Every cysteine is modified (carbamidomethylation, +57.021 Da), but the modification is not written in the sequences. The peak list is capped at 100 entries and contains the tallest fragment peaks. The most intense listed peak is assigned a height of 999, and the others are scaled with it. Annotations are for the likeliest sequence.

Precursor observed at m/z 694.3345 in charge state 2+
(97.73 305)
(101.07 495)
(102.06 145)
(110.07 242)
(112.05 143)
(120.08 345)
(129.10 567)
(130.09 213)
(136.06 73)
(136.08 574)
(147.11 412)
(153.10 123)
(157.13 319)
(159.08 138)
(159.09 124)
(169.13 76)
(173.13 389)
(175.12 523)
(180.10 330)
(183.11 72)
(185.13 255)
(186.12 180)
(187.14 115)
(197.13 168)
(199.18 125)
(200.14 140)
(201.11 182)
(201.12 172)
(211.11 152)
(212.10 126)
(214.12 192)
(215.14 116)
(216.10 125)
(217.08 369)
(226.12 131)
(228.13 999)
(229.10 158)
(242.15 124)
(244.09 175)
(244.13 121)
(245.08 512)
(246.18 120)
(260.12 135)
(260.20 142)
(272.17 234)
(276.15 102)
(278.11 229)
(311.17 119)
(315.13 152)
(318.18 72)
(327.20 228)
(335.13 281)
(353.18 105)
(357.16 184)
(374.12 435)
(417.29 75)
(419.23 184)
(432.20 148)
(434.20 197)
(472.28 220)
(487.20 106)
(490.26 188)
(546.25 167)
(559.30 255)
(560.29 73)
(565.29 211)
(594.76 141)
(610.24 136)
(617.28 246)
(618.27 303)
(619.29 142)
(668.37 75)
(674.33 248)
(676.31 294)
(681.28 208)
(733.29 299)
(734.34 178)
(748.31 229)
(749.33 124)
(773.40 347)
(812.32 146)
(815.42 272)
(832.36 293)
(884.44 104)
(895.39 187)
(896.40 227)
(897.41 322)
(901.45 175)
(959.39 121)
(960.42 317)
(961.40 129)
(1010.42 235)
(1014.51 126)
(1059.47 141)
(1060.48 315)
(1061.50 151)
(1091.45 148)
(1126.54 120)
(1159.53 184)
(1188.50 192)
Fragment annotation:
* 147.11 = y1 +K
* 276.15 = y2 +E
* 472.28 = y4 +PV
* 559.30 = y5 +S
* 674.33 = y6 +D
* 773.40 = y7 +V
* 901.45 = y8 +Q
* 245.08 = b2 +DE
* 374.12 = b3 +E
* 487.20 = b4 +L
* 129.10 = y1-H2O
* 130.09 = y1-NH3
* 884.44 = y8-NH3
* 812.32 = b7-NH3
* 217.08 = a2
* 101.07 = Q immonium
* 102.06 = E immonium
Proposed sequence: DEELQVDSPVEK - 99%
Molecular formula: C58H94N14O25; Monoisotopic mass: 1386.6515 Da; Mass error: +2.2 ppm; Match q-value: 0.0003; Source protein: Arf-GAP with Rho-GAP domain, ANK repeat and PH domain-containing protein 2 (Arap2, Q8BZ05); Observed mass: 1386.654 Da

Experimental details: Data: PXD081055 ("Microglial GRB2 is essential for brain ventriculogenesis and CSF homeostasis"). Species of origin: Mus musculus. Whole brain lysed in RIPA, reduced, alkylated, chloroform/methanol precipitated, LysC/trypsin digested, C18 desalted; nanoLC (nanoACQUITY C18, 180 min gradient) on Q Exactive Plus, data-dependent top-20 HCD, label-free quantification. The sample: material: whole brain; genotype: wild type (Grb2 fl/fl control). Peptides were produced with trypsin as the protease. For these measurements the instrument was Q Exactive Plus and fragmentation was done by HCD.